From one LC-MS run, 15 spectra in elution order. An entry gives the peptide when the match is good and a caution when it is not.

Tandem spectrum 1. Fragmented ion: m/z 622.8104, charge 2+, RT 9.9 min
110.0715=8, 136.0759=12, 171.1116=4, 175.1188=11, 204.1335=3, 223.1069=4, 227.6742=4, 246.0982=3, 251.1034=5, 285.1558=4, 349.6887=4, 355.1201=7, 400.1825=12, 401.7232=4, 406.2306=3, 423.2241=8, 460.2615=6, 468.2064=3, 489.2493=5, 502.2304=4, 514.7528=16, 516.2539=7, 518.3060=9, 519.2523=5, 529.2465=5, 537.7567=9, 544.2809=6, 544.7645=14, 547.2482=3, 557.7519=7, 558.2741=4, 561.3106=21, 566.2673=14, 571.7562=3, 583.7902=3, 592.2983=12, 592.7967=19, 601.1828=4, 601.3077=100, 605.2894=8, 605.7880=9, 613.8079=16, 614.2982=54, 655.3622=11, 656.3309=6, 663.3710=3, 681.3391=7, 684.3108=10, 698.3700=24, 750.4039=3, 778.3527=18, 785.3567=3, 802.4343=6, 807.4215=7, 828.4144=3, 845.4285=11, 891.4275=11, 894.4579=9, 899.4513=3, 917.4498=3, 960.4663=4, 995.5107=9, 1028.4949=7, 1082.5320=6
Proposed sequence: LGNDFHTNK(+43.01)R
Reliability: 90%
Ions assigned: 110.0715: imm H | 171.1116: b2 | 175.1188: y1 | 285.1558: b3 | 349.6887: y5++ | 400.1825: b4 | 423.2241: y6++ | 460.2615: y3 | 519.2523: a5 | 529.2465: b5-H2O | 537.7567: y8++ | 544.2809: y4-NH3 | 547.2482: b5 | 557.7519: y9-NH3++ | 561.3106: y4 | 566.2673: y9++ | 613.8079: prec-H2O++ | 614.2982: prec-NH3++ | 681.3391: y5-NH3 | 684.3108: b6 | 698.3700: y5 | 785.3567: b7 | 828.4144: y6-NH3 | 845.4285: y6 | 960.4663: y7

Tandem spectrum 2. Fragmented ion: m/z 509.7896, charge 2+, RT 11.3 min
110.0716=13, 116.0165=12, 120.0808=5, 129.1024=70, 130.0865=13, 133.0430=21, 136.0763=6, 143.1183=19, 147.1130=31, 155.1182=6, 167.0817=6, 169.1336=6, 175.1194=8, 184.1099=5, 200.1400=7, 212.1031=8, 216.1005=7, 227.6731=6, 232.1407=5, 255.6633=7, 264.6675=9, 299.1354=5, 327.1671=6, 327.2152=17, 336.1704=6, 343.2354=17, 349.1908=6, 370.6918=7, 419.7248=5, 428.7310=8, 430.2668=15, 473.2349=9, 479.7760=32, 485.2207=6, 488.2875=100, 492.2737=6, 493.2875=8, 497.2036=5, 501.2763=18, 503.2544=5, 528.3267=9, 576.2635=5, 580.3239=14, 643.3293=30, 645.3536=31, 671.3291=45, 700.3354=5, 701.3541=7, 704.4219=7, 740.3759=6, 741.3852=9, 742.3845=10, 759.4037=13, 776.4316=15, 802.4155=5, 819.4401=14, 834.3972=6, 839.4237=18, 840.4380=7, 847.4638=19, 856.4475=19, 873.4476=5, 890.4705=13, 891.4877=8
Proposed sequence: KADALK(+43.01)AMK
Reliability: 40%
Ions assigned: 129.1024: y1-H2O | 130.0865: y1-NH3 | 147.1130: y1 | 200.1400: b2 | 349.1908: y3 | 501.2763: prec-NH3++ | 802.4155: y7-NH3 | 819.4401: y7 | 873.4476: y8-NH3 | 890.4705: y8

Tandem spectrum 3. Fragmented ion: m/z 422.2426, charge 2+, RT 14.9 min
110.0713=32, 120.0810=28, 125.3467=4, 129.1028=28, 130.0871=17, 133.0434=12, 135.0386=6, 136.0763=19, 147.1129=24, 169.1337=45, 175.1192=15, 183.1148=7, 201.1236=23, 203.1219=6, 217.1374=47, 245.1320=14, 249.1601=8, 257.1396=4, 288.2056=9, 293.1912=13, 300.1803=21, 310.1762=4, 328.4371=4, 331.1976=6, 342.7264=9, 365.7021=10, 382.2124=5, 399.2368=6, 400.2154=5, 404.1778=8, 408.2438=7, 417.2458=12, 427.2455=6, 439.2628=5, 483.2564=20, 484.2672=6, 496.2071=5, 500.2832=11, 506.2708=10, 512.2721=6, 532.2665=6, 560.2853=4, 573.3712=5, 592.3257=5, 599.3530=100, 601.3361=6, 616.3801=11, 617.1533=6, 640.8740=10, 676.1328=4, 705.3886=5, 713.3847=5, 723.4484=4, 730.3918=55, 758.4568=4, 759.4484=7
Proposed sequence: LMVT(-18.01)EIR
Reliability: 75%
Next best: LMVTE(-18.01)IR [10%]
Ions assigned under the best match: 175.1192: y1 | 183.1148: internal-VT(-18.01) | 217.1374: a2 | 245.1320: b2 | 288.2056: y2 | 300.1803: y5++ | 365.7021: y6++ | 399.2368: y3-H2O | 400.2154: y3-NH3 | 417.2458: y3 | 483.2564: y4-NH3 | 500.2832: y4 | 599.3530: y5 | 730.3918: y6

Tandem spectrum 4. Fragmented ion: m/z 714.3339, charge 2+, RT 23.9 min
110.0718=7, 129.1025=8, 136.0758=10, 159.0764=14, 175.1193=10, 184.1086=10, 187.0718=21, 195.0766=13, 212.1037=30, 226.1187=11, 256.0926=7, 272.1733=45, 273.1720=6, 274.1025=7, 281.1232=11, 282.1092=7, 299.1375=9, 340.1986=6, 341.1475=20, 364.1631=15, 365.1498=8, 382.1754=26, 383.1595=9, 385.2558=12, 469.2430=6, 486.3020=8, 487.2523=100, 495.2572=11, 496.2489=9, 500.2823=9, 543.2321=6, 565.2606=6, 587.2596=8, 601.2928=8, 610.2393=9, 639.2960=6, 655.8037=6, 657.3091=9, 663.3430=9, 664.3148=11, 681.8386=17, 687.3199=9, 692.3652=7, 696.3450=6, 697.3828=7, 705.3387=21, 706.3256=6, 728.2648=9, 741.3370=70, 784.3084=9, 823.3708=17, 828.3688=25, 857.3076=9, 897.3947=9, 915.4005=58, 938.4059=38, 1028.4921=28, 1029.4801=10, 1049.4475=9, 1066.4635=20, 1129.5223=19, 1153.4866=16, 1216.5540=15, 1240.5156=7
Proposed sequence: NPSTISSPGHC(+57.02)ASL
Reliability: 99%
Ions assigned: 110.0718: imm H | 159.0764: internal-AS | 184.1086: a2 | 195.0766: b2-NH3 | 212.1037: b2 | 281.1232: b3-H2O | 282.1092: b3-NH3 | 299.1375: b3 | 382.1754: b4-H2O | 383.1595: b4-NH3 | 495.2572: b5-H2O | 496.2489: b5-NH3 | 565.2606: y11++ | 587.2596: y5 | 610.2393: internal-PGHC(+57.02)AS | 657.3091: y13++ | 687.3199: b7 | 705.3387: prec-H2O++ | 741.3370: y7 | 828.3688: y8 | 897.3947: y9-H2O | 915.4005: y9 | 1028.4921: y10 | 1129.5223: y11 | 1216.5540: y12

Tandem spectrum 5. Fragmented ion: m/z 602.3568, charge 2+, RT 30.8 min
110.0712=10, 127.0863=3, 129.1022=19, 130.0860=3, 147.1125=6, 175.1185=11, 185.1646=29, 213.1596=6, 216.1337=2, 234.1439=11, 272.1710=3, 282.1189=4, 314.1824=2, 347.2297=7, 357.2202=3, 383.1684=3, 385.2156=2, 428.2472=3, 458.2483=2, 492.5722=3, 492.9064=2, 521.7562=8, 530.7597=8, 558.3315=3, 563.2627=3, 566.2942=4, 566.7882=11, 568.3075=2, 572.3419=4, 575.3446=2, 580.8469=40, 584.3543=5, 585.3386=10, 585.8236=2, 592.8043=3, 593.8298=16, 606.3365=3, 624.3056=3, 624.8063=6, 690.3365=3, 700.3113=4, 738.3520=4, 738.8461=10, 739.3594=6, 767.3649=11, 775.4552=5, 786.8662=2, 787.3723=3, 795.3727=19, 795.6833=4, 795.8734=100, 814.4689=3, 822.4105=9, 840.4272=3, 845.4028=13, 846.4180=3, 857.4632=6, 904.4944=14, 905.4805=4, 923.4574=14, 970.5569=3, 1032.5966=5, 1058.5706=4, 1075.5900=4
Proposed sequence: KK(+43.01)ESILDLSK
Reliability: 55%
Next best: K(+43.01)KESILDLSK [35%]
Ions assigned under the best match: 129.1022: y1-H2O | 130.0860: y1-NH3 | 147.1125: y1 | 216.1337: y2-H2O | 234.1439: y2 | 347.2297: y3 | 575.3446: y5 | 593.8298: prec-NH3++ | 775.4552: y7 | 857.4632: b7 | 904.4944: y8 | 970.5569: b8 | 1058.5706: y9-NH3 | 1075.5900: y9

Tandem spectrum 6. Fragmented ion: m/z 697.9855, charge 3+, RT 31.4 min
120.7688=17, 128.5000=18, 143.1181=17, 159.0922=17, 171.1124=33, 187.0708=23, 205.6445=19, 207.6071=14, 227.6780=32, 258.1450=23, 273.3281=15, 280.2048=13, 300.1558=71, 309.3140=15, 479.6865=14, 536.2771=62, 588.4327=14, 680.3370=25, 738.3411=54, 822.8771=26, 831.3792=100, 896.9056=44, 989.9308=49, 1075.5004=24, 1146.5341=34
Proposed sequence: LGEMWNNTAAD(-18.01)DKQPYEK
Reliability: 20%
Next best: LGEMWNNTAADD(-18.01)KQPYEK [20%]
Ions assigned under the best match: 143.1181: a2 | 159.0922: imm W | 171.1124: b2 | 187.0708: internal-GE | 258.1450: y2-H2O | 300.1558: b3 | 536.2771: y4 | 738.3411: y13++ | 822.8771: y14-NH3++ | 831.3792: y14++ | 896.9056: y15++ | 989.9308: y17++ | 1075.5004: y9 | 1146.5341: y10

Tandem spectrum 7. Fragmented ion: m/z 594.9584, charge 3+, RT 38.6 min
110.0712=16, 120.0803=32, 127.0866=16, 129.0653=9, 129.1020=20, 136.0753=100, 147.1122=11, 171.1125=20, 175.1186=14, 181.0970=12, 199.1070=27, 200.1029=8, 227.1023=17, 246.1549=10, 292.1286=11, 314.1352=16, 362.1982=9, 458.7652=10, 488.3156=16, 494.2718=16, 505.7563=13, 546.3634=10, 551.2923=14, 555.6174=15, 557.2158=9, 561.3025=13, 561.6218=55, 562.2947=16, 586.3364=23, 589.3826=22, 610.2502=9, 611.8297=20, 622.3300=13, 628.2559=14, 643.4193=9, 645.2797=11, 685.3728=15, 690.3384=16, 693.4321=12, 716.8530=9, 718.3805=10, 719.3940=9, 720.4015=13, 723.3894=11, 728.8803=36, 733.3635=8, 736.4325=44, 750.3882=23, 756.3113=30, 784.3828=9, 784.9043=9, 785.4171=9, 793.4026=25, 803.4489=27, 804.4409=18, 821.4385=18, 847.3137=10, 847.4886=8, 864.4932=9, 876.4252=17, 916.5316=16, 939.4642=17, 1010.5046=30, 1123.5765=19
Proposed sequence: AGPESDAQYQFTGIK(+43.01)K
Reliability: 90%
Ions assigned: 120.0803: imm F | 129.0653: b2 | 129.1020: y1-H2O | 136.0753: imm Y | 147.1122: y1 | 314.1352: internal-PES | 488.3156: y4 | 557.2158: b6 | 610.2502: b7-H2O | 628.2559: b7 | 736.4325: y6 | 756.3113: b8 | 864.4932: y7

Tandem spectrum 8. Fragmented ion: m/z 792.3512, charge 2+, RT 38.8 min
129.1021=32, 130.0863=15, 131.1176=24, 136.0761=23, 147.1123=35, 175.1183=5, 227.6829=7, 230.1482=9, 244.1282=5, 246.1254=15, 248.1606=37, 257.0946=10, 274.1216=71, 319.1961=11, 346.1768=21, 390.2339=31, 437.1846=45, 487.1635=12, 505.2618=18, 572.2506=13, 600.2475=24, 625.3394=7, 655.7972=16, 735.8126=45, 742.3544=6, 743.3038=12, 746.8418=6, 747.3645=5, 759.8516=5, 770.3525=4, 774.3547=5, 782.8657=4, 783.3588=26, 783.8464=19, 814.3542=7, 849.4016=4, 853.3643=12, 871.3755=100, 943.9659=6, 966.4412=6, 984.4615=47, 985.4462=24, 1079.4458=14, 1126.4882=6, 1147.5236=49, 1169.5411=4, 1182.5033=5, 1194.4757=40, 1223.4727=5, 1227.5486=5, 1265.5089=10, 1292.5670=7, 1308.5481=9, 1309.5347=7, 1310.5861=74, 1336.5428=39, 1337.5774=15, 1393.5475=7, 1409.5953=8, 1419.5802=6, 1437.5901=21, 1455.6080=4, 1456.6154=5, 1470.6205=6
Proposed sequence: LC(+57.02)YYIGATDDAATK with a sodium ion in place of a proton (+21.982 Da); the site is not settled
Reliability: 90%
Ions assigned: 129.1021: y1-H2O | 130.0863: y1-NH3 | 136.0761: imm Y | 147.1123: y1 | 230.1482: y2-H2O | 244.1282: internal-AAT | 246.1254: a2 | 248.1606: y2 | 274.1216: b2 | 319.1961: y3 | 390.2339: y4 | 437.1846: b3 | 487.1635: internal-C(+57.02)YY | 505.2618: y5 | 572.2506: a4 | 600.2475: b4 | 655.7972: y12++ | 735.8126: y13++ | 742.3544: a6 | 770.3525: b6 | 783.8464: prec-NH3++ | 814.3542: y8 | 853.3643: y9-H2O | 871.3755: y9 | 966.4412: y10-H2O | 984.4615: y10 | 1079.4458: b9 | 1147.5236: y11 | 1194.4757: b10 | 1265.5089: b11 | 1292.5670: y12-H2O | 1308.5481: a12 | 1310.5861: y12 | 1336.5428: b12 | 1409.5953: a13 | 1419.5802: b13-H2O | 1437.5901: b13 | 1470.6205: y13

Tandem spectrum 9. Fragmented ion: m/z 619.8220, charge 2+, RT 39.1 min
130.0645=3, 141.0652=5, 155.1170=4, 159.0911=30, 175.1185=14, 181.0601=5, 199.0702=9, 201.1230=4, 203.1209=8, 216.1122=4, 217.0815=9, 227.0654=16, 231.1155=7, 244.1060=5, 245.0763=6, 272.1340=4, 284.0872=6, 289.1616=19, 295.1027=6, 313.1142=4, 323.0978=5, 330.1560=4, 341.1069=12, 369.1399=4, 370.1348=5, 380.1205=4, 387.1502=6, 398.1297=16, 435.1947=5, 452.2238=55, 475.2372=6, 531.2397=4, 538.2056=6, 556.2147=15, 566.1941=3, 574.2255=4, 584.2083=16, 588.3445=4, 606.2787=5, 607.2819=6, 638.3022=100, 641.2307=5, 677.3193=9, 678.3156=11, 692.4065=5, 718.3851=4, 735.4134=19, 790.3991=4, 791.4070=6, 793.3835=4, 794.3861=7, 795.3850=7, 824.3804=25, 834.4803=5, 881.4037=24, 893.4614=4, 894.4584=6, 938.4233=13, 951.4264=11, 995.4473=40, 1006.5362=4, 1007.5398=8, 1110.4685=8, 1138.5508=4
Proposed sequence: ESSTVFELK(+43.01)R
Reliability: 40%
Ions assigned: 175.1185: y1 | 199.0702: b2-H2O | 217.0815: b2 | 387.1502: b4-H2O | 588.3445: y4 | 718.3851: y5-NH3 | 735.4134: y5 | 834.4803: y6

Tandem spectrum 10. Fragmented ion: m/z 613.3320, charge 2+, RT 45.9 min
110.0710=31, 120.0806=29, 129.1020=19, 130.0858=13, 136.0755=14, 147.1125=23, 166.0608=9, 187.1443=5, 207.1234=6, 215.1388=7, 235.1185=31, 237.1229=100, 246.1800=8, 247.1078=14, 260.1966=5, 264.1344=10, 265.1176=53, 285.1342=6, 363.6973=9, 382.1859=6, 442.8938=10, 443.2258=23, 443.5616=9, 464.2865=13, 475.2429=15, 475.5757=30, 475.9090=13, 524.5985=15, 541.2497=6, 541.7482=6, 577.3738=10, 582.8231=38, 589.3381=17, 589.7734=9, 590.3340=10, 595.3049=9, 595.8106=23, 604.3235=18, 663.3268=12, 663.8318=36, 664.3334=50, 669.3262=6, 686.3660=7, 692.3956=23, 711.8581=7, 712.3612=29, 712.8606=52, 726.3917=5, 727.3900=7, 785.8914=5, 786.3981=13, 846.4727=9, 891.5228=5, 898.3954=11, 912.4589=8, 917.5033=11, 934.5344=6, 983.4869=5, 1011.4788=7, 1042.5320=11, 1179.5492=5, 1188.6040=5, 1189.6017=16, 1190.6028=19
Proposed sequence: QYAK(+43.01)DIGFIK
Reliability: 75%
Ions assigned: 120.0806: imm F | 129.1020: y1-H2O | 130.0858: y1-NH3 | 136.0755: imm Y | 147.1125: y1 | 260.1966: y2 | 264.1344: a2 | 464.2865: y4 | 577.3738: y5 | 604.3235: prec-H2O++ | 692.3956: y6 | 846.4727: y7-NH3 | 917.5033: y8-NH3 | 934.5344: y8

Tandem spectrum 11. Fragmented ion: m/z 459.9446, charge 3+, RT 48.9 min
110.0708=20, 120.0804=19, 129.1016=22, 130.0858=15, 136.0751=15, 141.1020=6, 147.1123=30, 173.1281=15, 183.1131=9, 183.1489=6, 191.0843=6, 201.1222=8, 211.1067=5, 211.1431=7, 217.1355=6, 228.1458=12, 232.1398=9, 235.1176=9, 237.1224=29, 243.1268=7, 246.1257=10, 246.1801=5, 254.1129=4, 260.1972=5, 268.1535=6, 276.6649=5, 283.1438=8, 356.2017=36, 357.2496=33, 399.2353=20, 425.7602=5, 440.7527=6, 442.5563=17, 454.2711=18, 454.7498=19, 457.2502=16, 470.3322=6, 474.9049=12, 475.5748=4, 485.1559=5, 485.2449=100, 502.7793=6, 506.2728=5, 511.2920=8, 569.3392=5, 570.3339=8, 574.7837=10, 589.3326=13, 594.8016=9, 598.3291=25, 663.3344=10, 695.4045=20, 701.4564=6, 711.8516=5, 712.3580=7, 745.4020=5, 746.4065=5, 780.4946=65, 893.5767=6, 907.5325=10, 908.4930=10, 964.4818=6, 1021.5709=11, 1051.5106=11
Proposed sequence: RAQEILS(-18.01)QLPIK
Reliability: 85%
Ions assigned: 129.1016: y1-H2O | 130.0858: y1-NH3 | 147.1123: y1 | 183.1131: internal-LS(-18.01) | 183.1489: internal-LP-CO | 211.1431: internal-LP | 228.1458: b2 | 243.1268: b4++ | 260.1972: y2 | 356.2017: b3 | 357.2496: y3 | 454.2711: prec-NH3+++ | 454.7498: b8++ | 457.2502: a4 | 470.3322: y4 | 485.2449: b4 | 502.7793: b9-NH3++ | 511.2920: b9++ | 570.3339: a5 | 598.3291: b5 | 780.4946: y7 | 893.5767: y8 | 908.4930: b8 | 1021.5709: b9

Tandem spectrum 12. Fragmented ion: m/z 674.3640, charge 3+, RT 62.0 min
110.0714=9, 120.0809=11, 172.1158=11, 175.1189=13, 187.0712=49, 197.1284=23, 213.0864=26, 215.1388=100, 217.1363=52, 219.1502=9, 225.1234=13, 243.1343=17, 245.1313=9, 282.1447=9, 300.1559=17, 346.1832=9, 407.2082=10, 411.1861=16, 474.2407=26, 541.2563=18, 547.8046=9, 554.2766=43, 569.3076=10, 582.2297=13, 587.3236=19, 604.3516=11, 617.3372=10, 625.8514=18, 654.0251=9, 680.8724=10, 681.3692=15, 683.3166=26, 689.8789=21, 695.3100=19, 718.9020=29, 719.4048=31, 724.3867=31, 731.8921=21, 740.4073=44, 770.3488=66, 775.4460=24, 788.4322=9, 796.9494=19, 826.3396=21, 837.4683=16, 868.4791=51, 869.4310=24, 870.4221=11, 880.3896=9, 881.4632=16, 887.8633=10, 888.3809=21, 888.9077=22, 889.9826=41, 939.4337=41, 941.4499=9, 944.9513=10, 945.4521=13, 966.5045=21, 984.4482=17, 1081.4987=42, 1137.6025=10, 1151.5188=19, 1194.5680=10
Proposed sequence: EIGELTQLK(+43.01)ELHIQGNR
Reliability: 90%
Ions assigned: 110.0714: imm H | 175.1189: y1 | 187.0712: internal-GE | 215.1388: a2 | 225.1234: b2-H2O | 243.1343: b2 | 282.1447: b3-H2O | 300.1559: b3 | 346.1832: y3 | 411.1861: b4-H2O | 474.2407: y4 | 569.3076: y9++ | 587.3236: y5 | 617.3372: y10-NH3++ | 625.8514: y10++ | 680.8724: y11-H2O++ | 681.3692: y11-NH3++ | 689.8789: y11++ | 724.3867: y6 | 731.8921: y12-NH3++ | 740.4073: y12++ | 788.4322: y13-NH3++ | 796.9494: y13++ | 837.4683: y7 | 881.4632: y15-NH3++ | 889.9826: y15++ | 966.5045: y8 | 1137.6025: y9

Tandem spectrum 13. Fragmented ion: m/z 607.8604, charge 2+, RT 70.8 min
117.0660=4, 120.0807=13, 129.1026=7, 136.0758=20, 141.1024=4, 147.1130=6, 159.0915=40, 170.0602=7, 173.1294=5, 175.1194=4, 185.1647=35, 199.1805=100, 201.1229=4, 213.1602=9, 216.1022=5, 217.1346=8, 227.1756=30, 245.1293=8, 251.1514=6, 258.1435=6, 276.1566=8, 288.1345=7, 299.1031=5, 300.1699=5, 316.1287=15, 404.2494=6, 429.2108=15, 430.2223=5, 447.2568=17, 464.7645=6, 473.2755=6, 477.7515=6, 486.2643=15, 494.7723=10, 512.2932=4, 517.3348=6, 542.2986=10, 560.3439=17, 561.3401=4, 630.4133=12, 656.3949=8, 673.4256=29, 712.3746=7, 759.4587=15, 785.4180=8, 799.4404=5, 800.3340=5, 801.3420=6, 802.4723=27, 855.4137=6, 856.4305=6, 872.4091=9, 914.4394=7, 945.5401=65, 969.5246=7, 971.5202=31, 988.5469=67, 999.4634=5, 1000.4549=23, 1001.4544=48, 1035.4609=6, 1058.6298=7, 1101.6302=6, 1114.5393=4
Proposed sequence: IIWELIK(+43.01)EK
Reliability: 90%
Ions assigned: 129.1026: y1-H2O | 147.1130: y1 | 159.0915: imm W | 199.1805: a2 | 227.1756: b2 | 258.1435: y2-H2O | 276.1566: y2 | 288.1345: internal-WE-CO | 300.1699: internal-IW | 316.1287: internal-WE | 429.2108: internal-IWE | 447.2568: y3 | 486.2643: y7-NH3++ | 494.7723: y7++ | 542.2986: b4 | 560.3439: y4 | 656.3949: y5-NH3 | 673.4256: y5 | 802.4723: y6 | 971.5202: y7-NH3 | 988.5469: y7 | 1101.6302: y8

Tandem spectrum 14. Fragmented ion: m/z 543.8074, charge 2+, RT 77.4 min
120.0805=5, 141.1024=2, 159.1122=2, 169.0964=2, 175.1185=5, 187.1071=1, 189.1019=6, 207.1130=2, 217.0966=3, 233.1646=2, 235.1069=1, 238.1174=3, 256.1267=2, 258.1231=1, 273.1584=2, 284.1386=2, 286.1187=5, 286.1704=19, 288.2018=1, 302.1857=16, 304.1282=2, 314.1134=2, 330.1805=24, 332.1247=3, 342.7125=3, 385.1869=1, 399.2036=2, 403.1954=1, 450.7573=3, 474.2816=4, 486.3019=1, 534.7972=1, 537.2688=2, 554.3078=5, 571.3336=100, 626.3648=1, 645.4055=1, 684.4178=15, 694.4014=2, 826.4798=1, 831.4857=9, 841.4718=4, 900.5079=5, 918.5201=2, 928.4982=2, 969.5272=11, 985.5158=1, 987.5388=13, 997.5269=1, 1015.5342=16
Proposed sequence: VSS(-18.01)FLPWIR
Reliability: 85%
Ions assigned: 120.0805: imm F | 159.1122: a2 | 169.0964: b2-H2O | 175.1185: y1 | 187.1071: b2 | 189.1019: internal-S(-18.01)F-CO | 217.0966: internal-S(-18.01)F | 238.1174: b3-H2O | 256.1267: b3 | 284.1386: internal-PW | 286.1187: internal-SS(-18.01)F-H2O | 286.1704: y4++ | 288.2018: y2 | 304.1282: internal-SS(-18.01)F | 330.1805: internal-S(-18.01)FL | 342.7125: y5++ | 385.1869: b4-H2O | 403.1954: b4 | 450.7573: y7++ | 474.2816: y3 | 534.7972: prec-H2O++ | 554.3078: y4-NH3 | 571.3336: y4 | 684.4178: y5 | 831.4857: y6 | 900.5079: y7 | 969.5272: y8-H2O | 987.5388: y8

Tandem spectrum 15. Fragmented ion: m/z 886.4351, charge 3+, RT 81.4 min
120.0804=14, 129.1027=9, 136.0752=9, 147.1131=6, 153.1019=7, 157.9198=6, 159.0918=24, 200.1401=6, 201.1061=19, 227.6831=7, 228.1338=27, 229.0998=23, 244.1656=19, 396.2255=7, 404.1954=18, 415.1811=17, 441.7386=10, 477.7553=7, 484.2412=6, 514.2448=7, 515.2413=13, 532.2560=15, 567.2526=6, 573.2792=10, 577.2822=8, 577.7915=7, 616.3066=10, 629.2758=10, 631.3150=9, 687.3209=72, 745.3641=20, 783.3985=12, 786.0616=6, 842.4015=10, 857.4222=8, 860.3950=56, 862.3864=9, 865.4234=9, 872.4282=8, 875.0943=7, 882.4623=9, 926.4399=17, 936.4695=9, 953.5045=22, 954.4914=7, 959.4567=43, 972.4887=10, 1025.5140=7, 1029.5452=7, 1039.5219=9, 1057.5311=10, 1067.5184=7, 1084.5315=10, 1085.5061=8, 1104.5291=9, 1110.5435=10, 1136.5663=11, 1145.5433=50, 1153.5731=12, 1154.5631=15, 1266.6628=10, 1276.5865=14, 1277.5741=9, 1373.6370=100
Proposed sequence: no peptide assigned

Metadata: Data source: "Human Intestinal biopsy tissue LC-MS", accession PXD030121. The sample was obtained from Homo sapiens. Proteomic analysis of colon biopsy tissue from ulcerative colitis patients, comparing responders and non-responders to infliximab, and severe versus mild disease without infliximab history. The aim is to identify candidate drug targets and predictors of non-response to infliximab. Digestion of the proteins employed trypsin. Mass spectrometer: Orbitrap Exploris 480. Fragmentation method: HCD.